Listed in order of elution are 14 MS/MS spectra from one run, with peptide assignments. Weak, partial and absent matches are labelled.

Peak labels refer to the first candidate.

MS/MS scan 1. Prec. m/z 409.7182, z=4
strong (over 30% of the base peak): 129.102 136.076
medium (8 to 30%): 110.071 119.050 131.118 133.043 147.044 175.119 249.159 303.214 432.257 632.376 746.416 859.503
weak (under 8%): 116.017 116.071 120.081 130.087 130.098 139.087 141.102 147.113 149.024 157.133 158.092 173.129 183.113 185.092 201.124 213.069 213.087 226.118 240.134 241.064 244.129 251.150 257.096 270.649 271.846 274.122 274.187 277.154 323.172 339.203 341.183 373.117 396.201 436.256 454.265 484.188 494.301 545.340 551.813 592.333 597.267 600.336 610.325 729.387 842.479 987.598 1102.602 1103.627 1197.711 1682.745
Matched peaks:
m/z 175.119: y1
m/z 303.214: y2
m/z 432.257: y3
m/z 545.340: y4
m/z 632.376: y5
m/z 746.416: y6
m/z 859.503: y7
m/z 987.598: y8
m/z 494.301: y8++
m/z 551.813: y9++
m/z 600.336: y10++
m/z 277.154: b2
m/z 158.092: y1-NH3
m/z 729.387: y6-NH3
m/z 842.479: y7-NH3
m/z 249.159: a2
m/z 173.129: SI-CO internal
m/z 183.113: SI-H2O internal
m/z 185.092: PD-CO internal
m/z 201.124: SI internal
m/z 213.087: PD internal
m/z 244.129: DK internal
m/z 274.122: IC(+57.02) internal
m/z 341.183: PDK internal
m/z 373.117: C(+57.02)PD internal
m/z 454.265: PDKI internal
m/z 133.043: immonium C(cam)
m/z 136.076: immonium Y
Sequence: YIC(+57.02)PDKINSIEKR
Estimated confidence: high, 99%
Close rivals: none close

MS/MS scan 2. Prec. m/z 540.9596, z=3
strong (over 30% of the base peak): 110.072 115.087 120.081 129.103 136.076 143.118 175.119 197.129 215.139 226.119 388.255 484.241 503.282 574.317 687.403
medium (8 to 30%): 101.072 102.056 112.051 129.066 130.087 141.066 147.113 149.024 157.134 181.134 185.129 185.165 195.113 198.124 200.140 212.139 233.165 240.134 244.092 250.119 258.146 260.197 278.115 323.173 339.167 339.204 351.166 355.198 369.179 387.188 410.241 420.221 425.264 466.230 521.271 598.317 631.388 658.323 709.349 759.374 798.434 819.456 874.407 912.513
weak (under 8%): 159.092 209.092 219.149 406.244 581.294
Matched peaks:
m/z 147.113: y1
m/z 260.197: y2
m/z 388.255: y4
m/z 503.282: y5
m/z 574.317: y6
m/z 687.403: y7
m/z 912.513: y9
m/z 258.146: b2
m/z 387.188: b3
m/z 484.241: b4
m/z 581.294: b5
m/z 709.349: b6
m/z 129.103: y1-H2O
m/z 130.087: y1-NH3
m/z 798.434: y8-NH3
m/z 240.134: b2-H2O
m/z 369.179: b3-H2O
m/z 466.230: b4-H2O
m/z 244.092: AN(+0.98)G internal
m/z 323.173: PPQ internal
m/z 339.204: PQL internal
m/z 410.241: PQLA internal
m/z 420.221: PPQP internal
m/z 101.072: immonium Q
m/z 102.056: immonium E
Sequence: KEEPPQPQLAN(+0.98)GALK
Estimated confidence: high, 99%
Close rivals: none close

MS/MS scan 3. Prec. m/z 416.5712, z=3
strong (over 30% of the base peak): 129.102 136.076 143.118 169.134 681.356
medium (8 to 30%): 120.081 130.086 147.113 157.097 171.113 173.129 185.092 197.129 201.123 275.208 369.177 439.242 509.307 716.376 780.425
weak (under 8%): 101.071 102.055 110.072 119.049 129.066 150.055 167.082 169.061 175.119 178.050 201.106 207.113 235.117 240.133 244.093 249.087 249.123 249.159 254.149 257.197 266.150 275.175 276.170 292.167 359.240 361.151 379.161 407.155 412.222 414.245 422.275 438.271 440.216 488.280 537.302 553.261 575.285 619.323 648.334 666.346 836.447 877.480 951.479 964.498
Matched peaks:
m/z 147.113: y1
m/z 275.208: y2
m/z 438.271: y3
m/z 509.307: y4
m/z 681.356: y6
m/z 780.425: y7
m/z 877.480: y8
m/z 439.242: y8++
m/z 171.113: b2
m/z 129.102: y1-H2O
m/z 130.086: y1-NH3
m/z 257.197: y2-H2O
m/z 143.118: a2
m/z 157.097: VG internal
m/z 167.082: SP-H2O internal
m/z 169.134: PV-CO internal
m/z 173.129: IS-CO internal
m/z 185.092: SP internal
m/z 197.129: PV internal
m/z 201.123: IS internal
m/z 244.093: GDA internal
m/z 254.149: PVG internal
m/z 292.167: YK internal
m/z 369.177: PVGD internal
m/z 407.155: GDAY internal
m/z 440.216: PVGDA internal
m/z 136.076: immonium Y
Sequence: GIISPVGDAYKK
Estimated confidence: high, 99%
Close rivals: none close

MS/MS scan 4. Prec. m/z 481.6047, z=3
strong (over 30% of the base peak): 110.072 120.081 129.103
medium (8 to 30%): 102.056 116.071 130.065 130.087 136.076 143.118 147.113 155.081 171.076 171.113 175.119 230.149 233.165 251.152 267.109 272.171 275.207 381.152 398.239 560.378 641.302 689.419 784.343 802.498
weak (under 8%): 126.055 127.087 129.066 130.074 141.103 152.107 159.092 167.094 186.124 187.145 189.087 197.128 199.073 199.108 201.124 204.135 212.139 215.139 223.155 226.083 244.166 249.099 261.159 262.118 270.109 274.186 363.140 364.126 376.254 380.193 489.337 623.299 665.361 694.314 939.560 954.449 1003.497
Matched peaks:
m/z 147.113: y1
m/z 275.207: y2
m/z 376.254: y3
m/z 489.337: y4
m/z 560.378: y5
m/z 689.419: y6
m/z 802.498: y7
m/z 939.560: y8
m/z 665.361: y11++
m/z 261.159: b2
m/z 641.302: b5
m/z 129.103: y1-H2O
m/z 130.087: y1-NH3
m/z 623.299: b5-H2O
m/z 233.165: a2
m/z 187.145: LT-CO internal
m/z 197.128: LT-H2O internal
m/z 212.139: TK-H2O internal
m/z 215.139: LT internal
m/z 223.155: HI-CO internal
m/z 230.149: TK internal
m/z 249.099: EH-H2O internal
m/z 251.152: HI internal
m/z 262.118: FN internal
m/z 267.109: EH internal
m/z 363.140: NEH-H2O internal
m/z 380.193: EHI internal
m/z 381.152: NEH internal
m/z 102.056: immonium E
m/z 110.072: immonium H
m/z 120.081: immonium F
Sequence: LFNEHIEALTKK
Estimated confidence: high, 99%
Close rivals: none close

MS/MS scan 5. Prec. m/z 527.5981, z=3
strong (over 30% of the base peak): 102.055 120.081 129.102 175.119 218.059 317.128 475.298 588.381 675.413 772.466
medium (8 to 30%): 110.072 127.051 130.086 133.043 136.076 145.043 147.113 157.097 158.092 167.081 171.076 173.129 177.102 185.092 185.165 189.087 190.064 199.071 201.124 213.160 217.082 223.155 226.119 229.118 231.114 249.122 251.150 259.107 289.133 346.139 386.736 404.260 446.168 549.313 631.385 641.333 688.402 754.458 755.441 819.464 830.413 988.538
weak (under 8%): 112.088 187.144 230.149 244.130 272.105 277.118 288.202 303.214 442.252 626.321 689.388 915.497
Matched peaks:
m/z 175.119: y1
m/z 303.214: y2
m/z 404.260: y3
m/z 475.298: y4
m/z 588.381: y5
m/z 675.413: y6
m/z 772.466: y7
m/z 386.736: y7++
m/z 988.538: y9
m/z 218.059: b2
m/z 317.128: b3
m/z 446.168: b4
m/z 158.092: y1-NH3
m/z 754.458: y7-H2O
m/z 755.441: y7-NH3
m/z 442.252: y8-H2O++
m/z 133.043: a1
m/z 190.064: a2
m/z 289.133: a3
m/z 129.102: GV-CO internal
m/z 157.097: GV internal
m/z 167.081: PS-H2O internal
m/z 173.129: SL-CO internal
m/z 185.092: PS internal
m/z 189.087: SE-CO internal
m/z 199.071: SE-H2O internal
m/z 201.124: SL internal
m/z 217.082: SE internal
m/z 229.118: VE internal
m/z 230.149: TK internal
m/z 249.122: EF-CO internal
m/z 259.107: EF-H2O internal
m/z 277.118: EF internal
m/z 102.055: immonium E
m/z 112.088: immonium R-NH3
m/z 120.081: immonium F
Sequence: C(+57.02)GVEFSEPSLATKR
Estimated confidence: high, 99%
Close rivals: none close

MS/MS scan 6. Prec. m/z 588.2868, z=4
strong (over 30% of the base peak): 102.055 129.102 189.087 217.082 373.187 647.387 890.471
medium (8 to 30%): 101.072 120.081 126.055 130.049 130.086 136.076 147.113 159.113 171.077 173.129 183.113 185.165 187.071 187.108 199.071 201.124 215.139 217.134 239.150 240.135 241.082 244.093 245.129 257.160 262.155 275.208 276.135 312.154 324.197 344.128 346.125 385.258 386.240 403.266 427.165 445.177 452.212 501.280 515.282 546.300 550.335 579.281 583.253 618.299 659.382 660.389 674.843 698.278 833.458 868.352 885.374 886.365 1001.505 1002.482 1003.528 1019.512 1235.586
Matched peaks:
m/z 147.113: y1
m/z 275.208: y2
m/z 403.266: y3
m/z 550.335: y4
m/z 647.387: y5
m/z 324.197: y5++
m/z 833.458: y7
m/z 890.471: y8
m/z 1019.512: y9
m/z 1235.586: y11
m/z 618.299: y11++
m/z 674.843: y12++
m/z 244.093: b2
m/z 129.102: y1-H2O
m/z 130.086: y1-NH3
m/z 385.258: y3-H2O
m/z 386.240: y3-NH3
m/z 1001.505: y9-H2O
m/z 1002.482: y9-NH3
m/z 452.212: b4-NH3
m/z 583.253: b5-NH3
m/z 698.278: b6-NH3
m/z 885.374: b8-H2O
m/z 886.365: b8-NH3
m/z 101.072: a1
m/z 344.128: PMD internal
m/z 346.125: SEE internal
m/z 373.187: PFQ internal
m/z 445.177: PMDT internal
m/z 501.280: PFQK internal
m/z 102.055: immonium E
m/z 120.081: immonium F
Sequence: QDKPMDTSVLSEEGGEPFQKK
Estimated confidence: high, 99%
Close rivals: none close

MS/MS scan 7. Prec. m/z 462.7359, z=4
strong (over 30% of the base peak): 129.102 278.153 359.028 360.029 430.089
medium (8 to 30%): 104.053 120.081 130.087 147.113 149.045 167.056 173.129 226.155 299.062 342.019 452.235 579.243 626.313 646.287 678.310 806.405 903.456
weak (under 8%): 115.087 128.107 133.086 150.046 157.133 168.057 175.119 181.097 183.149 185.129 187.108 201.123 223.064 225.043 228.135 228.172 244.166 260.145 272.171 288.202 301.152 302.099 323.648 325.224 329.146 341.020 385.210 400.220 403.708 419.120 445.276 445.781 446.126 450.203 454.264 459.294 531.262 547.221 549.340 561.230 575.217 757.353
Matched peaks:
m/z 147.113: y1
m/z 278.153: y2
m/z 450.203: y4
m/z 579.243: y5
m/z 678.310: y6
m/z 806.405: y7
m/z 403.708: y7++
m/z 903.456: y8
m/z 452.235: y8++
m/z 228.172: b2
m/z 400.220: b4
m/z 531.262: b5
m/z 646.287: b6
m/z 323.648: b6++
m/z 129.102: y1-H2O
m/z 130.087: y1-NH3
m/z 260.145: y2-H2O
m/z 561.230: y5-H2O
m/z 301.152: KGD internal
m/z 302.099: EGD internal
m/z 325.224: PKV internal
m/z 454.264: PKVE internal
m/z 626.313: PKVEGD internal
m/z 104.053: immonium M
Sequence: VKGDMDVSLPKVEGDMK
Estimated confidence: high, 99%
Close rivals: none close

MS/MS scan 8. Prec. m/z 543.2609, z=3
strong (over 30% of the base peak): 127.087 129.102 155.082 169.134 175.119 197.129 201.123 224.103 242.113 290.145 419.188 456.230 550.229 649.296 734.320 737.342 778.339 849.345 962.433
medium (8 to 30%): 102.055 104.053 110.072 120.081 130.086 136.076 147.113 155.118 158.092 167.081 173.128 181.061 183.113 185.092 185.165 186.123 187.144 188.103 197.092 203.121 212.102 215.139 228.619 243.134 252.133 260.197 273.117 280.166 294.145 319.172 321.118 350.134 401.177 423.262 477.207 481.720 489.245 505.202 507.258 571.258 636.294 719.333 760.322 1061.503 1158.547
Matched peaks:
m/z 175.119: y1
m/z 319.172: y3
m/z 456.230: y4
m/z 228.619: y4++
m/z 571.258: y5
m/z 734.320: y6
m/z 849.345: y7
m/z 962.433: y8
m/z 481.720: y8++
m/z 1061.503: y9
m/z 1158.547: y10
m/z 155.082: b2
m/z 242.113: b3
m/z 158.092: y1-NH3
m/z 224.103: b3-H2O
m/z 127.087: a2
m/z 110.072: immonium H
m/z 136.076: immonium Y
Sequence: GPSLN(+0.98)PVLDYDHGSR
Estimated confidence: high, 99%
Close rivals: none close

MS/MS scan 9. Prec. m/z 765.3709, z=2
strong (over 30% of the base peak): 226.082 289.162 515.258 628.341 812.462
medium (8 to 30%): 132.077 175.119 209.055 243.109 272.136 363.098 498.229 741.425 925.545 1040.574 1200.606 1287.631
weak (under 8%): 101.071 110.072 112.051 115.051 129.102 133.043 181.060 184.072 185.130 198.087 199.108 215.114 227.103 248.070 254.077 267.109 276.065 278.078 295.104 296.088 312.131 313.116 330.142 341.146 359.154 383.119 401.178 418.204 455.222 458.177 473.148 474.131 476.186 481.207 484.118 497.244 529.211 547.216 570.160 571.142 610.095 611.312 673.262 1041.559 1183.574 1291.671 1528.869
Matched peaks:
m/z 175.119: y1
m/z 289.162: y2
m/z 418.204: y3
m/z 515.258: y4
m/z 628.341: y5
m/z 741.425: y6
m/z 812.462: y7
m/z 925.545: y8
m/z 1040.574: y9
m/z 1200.606: y10
m/z 1287.631: y11
m/z 243.109: b2
m/z 330.142: b3
m/z 272.136: y2-NH3
m/z 401.178: y3-NH3
m/z 497.244: y4-H2O
m/z 498.229: y4-NH3
m/z 611.312: y5-NH3
m/z 1183.574: y10-NH3
m/z 226.082: b2-NH3
m/z 312.131: b3-H2O
m/z 313.116: b3-NH3
m/z 473.148: b4-NH3
m/z 215.114: a2
m/z 185.130: IA internal
m/z 199.108: PE-CO internal
m/z 227.103: PE internal
m/z 248.070: SC(+57.02) internal
m/z 276.065: C(+57.02)D internal
m/z 341.146: PEN internal
m/z 363.098: SC(+57.02)D internal
m/z 101.071: immonium Q
m/z 133.043: immonium C(cam)
Sequence: NQSC(+57.02)DIALLPENR
Estimated confidence: high, 99%
Close rivals: none close

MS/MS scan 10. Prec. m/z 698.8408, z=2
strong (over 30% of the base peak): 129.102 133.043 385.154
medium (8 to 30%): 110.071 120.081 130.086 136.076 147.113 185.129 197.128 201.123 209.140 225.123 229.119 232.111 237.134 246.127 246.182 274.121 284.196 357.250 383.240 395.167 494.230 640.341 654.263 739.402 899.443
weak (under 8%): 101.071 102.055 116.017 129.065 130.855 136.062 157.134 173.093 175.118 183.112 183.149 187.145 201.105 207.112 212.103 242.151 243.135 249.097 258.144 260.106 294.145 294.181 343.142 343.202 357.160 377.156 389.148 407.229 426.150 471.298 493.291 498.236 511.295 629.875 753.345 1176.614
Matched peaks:
m/z 147.113: y1
m/z 246.182: y2
m/z 383.240: y3
m/z 511.295: y4
m/z 640.341: y5
m/z 739.402: y6
m/z 899.443: y7
m/z 225.123: b2
m/z 385.154: b3
m/z 498.236: b4
m/z 129.102: y1-H2O
m/z 130.086: y1-NH3
m/z 493.291: y4-H2O
m/z 207.112: b2-H2O
m/z 197.128: a2
m/z 357.160: a3
m/z 377.156: EQH-H2O internal
m/z 389.148: C(+57.02)VE internal
m/z 395.167: EQH internal
m/z 101.071: immonium Q
m/z 102.055: immonium E
m/z 110.071: immonium H
m/z 133.043: immonium C(cam)
Sequence: (-17.03)-QLC(+57.02)LC(+57.02)VEQHVK
Estimated confidence: high, 99%
Close rivals: none close

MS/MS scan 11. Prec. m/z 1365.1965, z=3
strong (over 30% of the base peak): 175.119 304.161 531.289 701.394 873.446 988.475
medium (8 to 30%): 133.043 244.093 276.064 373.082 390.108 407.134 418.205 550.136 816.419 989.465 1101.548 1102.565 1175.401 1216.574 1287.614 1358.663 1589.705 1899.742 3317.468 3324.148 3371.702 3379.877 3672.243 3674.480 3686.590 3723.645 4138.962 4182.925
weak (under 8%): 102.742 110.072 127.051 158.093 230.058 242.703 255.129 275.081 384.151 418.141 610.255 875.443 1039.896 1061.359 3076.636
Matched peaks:
m/z 175.119: y1
m/z 304.161: y2
m/z 418.205: y3
m/z 531.289: y4
m/z 701.394: y6
m/z 816.419: y7
m/z 873.446: y8
m/z 988.475: y9
m/z 1101.548: y10
m/z 1216.574: y11
m/z 1287.614: y12
m/z 1358.663: y13
m/z 1589.705: y15
m/z 276.064: b2
m/z 390.108: b3
m/z 550.136: b4
m/z 1061.359: b8
m/z 1175.401: b9
m/z 158.093: y1-NH3
m/z 373.082: b3-NH3
m/z 133.043: a1
m/z 244.093: DQ internal
m/z 275.081: NC(+57.02) internal
m/z 418.141: DAC(+57.02)A internal
m/z 110.072: immonium H
Sequence: C(+57.02)DNC(+57.02)PYNHNPDQADTDNN(+0.98)GEGDAC(+57.02)AADIDGDGILNER
Estimated confidence: medium, 70%
Close rivals: C(+57.02)DNC(+57.02)PYNHNPDQADTDN(+0.98)NGEGDAC(+57.02)AADIDGDGILNER (very low, 15%); C(+57.02)DNC(+57.02)PYNHNPDQ(+0.98)ADTDNNGEGDAC(+57.02)AADIDGDGILNER (very low, 10%)
These differ only in where the modification sits.

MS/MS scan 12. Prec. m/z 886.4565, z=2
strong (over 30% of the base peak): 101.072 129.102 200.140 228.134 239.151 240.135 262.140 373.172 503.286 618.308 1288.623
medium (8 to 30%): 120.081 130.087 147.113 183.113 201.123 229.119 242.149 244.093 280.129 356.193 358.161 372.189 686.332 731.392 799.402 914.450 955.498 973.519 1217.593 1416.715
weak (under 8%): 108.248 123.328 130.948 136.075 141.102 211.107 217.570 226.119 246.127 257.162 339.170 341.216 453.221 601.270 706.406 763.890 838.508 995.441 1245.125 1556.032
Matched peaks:
m/z 147.113: y1
m/z 262.140: y2
m/z 503.286: y4
m/z 618.308: y5
m/z 731.392: y6
m/z 973.519: y8
m/z 1217.593: y10
m/z 1288.623: y11
m/z 1416.715: y12
m/z 228.134: b2
m/z 356.193: b3
m/z 799.402: b7
m/z 129.102: y1-H2O
m/z 130.087: y1-NH3
m/z 372.189: y3-H2O
m/z 373.172: y3-NH3
m/z 955.498: y8-H2O
m/z 763.890: y13-H2O++
m/z 211.107: b2-NH3
m/z 339.170: b3-NH3
m/z 200.140: a2
m/z 201.123: LD-CO internal
m/z 229.119: LD internal
m/z 242.149: LQ internal
m/z 244.093: QD internal
m/z 257.162: QK internal
m/z 358.161: DEL internal
m/z 101.072: immonium Q
Sequence: NLQKAEDELLDLQDK
Estimated confidence: high, 99%
Close rivals: none close

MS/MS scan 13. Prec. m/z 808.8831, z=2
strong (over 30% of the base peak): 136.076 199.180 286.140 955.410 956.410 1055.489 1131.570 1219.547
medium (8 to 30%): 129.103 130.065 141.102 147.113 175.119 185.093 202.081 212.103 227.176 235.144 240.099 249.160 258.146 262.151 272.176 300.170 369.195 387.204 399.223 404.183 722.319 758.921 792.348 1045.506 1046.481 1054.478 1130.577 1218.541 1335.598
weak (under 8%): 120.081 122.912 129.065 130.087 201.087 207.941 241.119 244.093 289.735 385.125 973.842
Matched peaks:
m/z 175.119: y1
m/z 262.151: y2
m/z 792.348: y7
m/z 955.410: y8
m/z 1054.478: y9
m/z 286.140: b3
m/z 399.223: b4
m/z 258.146: a3
m/z 136.076: immonium Y
m/z 956.410: y8 13C
m/z 1055.489: y9 13C
Sequence: DGLLYVYASNEESR via the M+1 peak
Estimated confidence: fairly high, 90%
Close rivals: none close

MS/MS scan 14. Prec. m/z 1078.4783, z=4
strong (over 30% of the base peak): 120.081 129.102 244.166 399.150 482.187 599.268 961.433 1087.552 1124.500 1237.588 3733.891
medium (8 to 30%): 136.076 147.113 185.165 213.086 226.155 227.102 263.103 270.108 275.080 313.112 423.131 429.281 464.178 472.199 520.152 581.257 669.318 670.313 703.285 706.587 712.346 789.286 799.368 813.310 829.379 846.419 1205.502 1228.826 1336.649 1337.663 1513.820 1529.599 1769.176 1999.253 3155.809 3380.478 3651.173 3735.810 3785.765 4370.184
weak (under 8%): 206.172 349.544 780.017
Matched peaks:
m/z 147.113: y1
m/z 244.166: y2
m/z 429.281: y4
m/z 846.419: y7
m/z 961.433: y8
m/z 1124.500: y9
m/z 1237.588: y10
m/z 1336.649: y11
m/z 129.102: y1-H2O
m/z 226.155: y2-H2O
m/z 829.379: y7-NH3
m/z 313.112: b3-H2O
m/z 669.318: b6-H2O
m/z 670.313: b6-NH3
m/z 472.199: b8-H2O++
m/z 1205.502: b10-H2O
m/z 270.108: PN(+0.98)G internal
m/z 399.150: PN(+0.98)GE internal
m/z 423.131: C(+57.02)FD internal
m/z 599.268: PN(+0.98)GETV internal
m/z 120.081: immonium F
m/z 136.076: immonium Y
m/z 1337.663: y11 13C
Sequence: ENSDKINC(+57.02)FDFSPN(+0.98)GETVISSSDDDSIVLYDC(+57.02)QEGKPK
Estimated confidence: low, 50%
Close rivals: none close

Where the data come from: The sample analysed here came from Homo sapiens. Sample conditions: strain: HUVEC (primary human umbilical vein endothelial cells); material: endothelial cells; treatment: interleukin 1-beta; extract: nuclear protein fraction; method: label-free DDA, Q Exactive. Digestion enzyme: trypsin. Fragmentation | HCD.